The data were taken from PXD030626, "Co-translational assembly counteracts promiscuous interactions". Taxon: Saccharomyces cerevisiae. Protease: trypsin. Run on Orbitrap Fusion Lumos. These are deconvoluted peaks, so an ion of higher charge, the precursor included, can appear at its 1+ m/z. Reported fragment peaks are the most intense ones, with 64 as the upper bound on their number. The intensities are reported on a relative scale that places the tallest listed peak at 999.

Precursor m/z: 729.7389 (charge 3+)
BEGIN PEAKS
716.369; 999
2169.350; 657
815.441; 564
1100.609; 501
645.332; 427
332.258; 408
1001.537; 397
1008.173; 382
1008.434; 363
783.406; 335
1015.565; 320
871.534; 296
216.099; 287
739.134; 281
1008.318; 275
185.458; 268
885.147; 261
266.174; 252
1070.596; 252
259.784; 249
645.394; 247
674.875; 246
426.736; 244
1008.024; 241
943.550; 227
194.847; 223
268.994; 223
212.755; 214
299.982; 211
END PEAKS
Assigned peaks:
y5 645.33
y6 716.37
y7 815.44
y9 1015.57
Possible sequences:
1. TAYPLLALSLESLVAQINDR 60%